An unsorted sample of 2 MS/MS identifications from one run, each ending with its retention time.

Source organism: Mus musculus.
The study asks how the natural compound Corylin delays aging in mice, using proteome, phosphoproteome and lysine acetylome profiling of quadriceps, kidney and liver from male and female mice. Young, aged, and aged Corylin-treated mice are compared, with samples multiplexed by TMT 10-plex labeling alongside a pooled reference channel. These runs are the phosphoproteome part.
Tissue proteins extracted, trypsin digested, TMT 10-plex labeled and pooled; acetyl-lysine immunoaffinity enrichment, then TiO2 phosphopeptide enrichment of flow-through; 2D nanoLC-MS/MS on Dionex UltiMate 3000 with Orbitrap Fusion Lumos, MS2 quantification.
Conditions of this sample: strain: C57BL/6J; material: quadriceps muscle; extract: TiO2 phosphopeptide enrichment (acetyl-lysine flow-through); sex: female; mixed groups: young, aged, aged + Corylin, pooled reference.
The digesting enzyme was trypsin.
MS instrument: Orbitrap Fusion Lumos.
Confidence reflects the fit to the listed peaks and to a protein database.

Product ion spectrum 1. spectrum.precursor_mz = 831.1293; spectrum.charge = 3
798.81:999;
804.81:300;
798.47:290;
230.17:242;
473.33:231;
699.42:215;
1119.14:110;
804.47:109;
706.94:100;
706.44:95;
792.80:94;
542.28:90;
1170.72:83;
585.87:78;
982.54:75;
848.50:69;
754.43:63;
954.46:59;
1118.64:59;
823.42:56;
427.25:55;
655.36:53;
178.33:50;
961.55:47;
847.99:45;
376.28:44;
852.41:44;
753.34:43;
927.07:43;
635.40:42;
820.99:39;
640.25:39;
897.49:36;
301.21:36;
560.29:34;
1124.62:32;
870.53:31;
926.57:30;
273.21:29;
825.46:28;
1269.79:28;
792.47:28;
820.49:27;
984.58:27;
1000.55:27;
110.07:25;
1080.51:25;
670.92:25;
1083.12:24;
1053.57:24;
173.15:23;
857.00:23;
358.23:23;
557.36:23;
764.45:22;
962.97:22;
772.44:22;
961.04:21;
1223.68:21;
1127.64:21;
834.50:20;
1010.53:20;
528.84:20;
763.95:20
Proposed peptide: [TMT6plex]-AGS[Phospho]DLVLDAAVGGK[TMT6plex]PEPK[TMT6plex]
Assignment confidence: 99%
Peaks accounted for:
798.81:999 = ?;
804.81:300 = ?;
798.47:290 = precursor-H3PO4+++;
230.17:242 = whole tag;
473.33:231 = y2;
699.42:215 = y4;
1119.14:110 = ?;
804.47:109 = ?;
706.94:100 = y10++ M+1;
706.44:95 = y10++;
792.80:94 = ?;
542.28:90 = b4-H3PO4;
1170.72:83 = y7;
585.87:78 = y7++;
982.54:75 = b8-H3PO4;
848.50:69 = b14-H3PO4++ M+1;
754.43:63 = b6-H3PO4;
954.46:59 = ?;
1118.64:59 = ?;
823.42:56 = ?;
427.25:55 = b3-H3PO4;
655.36:53 = b5-H3PO4;
178.33:50 = ?;
961.55:47 = b16-H3PO4++ M+1;
847.99:45 = b14-H3PO4++;
376.28:44 = y1;
852.41:44 = b6;
753.34:43 = b5;
927.07:43 = y14++ M+1;
635.40:42 = y8++;
820.99:39 = y12++ M+1;
640.25:39 = b4;
897.49:36 = ?;
301.21:36 = b1;
560.29:34 = ?;
1124.62:32 = b10-H3PO4;
870.53:31 = ?;
926.57:30 = y14++;
273.21:29 = a1;
825.46:28 = precursor-NH3+++;
1269.79:28 = y8;
792.47:28 = ?;
820.49:27 = y12++;
984.58:27 = ?;
1000.55:27 = ?;
110.07:25 = ?;
1080.51:25 = b8;
670.92:25 = y9++;
1083.12:24 = ?;
1053.57:24 = b9-H3PO4;
173.15:23 = ?;
857.00:23 = ?;
358.23:23 = b2;
557.36:23 = y6++;
764.45:22 = y11++ M+1;
962.97:22 = ?;
772.44:22 = ?;
961.04:21 = b16-H3PO4++;
1223.68:21 = b11-H3PO4;
1127.64:21 = ?;
834.50:20 = ?;
1010.53:20 = ?;
528.84:20 = y5++;
763.95:20 = y11++
Recorded at 60.0 min

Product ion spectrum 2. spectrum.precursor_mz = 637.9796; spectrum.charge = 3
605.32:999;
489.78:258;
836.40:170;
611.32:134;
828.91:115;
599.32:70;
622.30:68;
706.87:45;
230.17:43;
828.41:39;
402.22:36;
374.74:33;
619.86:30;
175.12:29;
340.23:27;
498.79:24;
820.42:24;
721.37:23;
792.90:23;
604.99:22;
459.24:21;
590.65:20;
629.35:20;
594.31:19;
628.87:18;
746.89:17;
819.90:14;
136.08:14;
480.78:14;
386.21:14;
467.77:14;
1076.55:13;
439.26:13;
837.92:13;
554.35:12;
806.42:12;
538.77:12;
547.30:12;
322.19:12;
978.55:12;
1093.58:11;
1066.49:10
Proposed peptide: [TMT6plex]-GDGYVDTES[Phospho]K[TMT6plex]FR
Assignment confidence: 99%
Peaks accounted for:
605.32:999 = precursor-H3PO4+++;
489.78:258 = y6-H3PO4++;
836.40:170 = b6;
611.32:134 = ?;
828.91:115 = ?;
599.32:70 = ?;
622.30:68 = b4;
706.87:45 = y10-H3PO4++;
230.17:43 = whole tag;
828.41:39 = ?;
402.22:36 = b2;
374.74:33 = y4-H3PO4++;
619.86:30 = ?;
175.12:29 = y1;
340.23:27 = y3++;
498.79:24 = ?;
820.42:24 = b11-H3PO4++;
721.37:23 = b5;
792.90:23 = ?;
604.99:22 = ?;
459.24:21 = b3;
590.65:20 = ?;
629.35:20 = ?;
594.31:19 = a4;
628.87:18 = ?;
746.89:17 = b10-H3PO4++;
819.90:14 = ?;
136.08:14 = Y immonium;
480.78:14 = ?;
386.21:14 = ?;
467.77:14 = ?;
1076.55:13 = ?;
439.26:13 = y5-H3PO4++;
837.92:13 = ?;
554.35:12 = ?;
806.42:12 = ?;
538.77:12 = y6++;
547.30:12 = y7-H3PO4++;
322.19:12 = y2;
978.55:12 = y6-H3PO4;
1093.58:11 = y7-H3PO4;
1066.49:10 = b8
Recorded at 42.4 min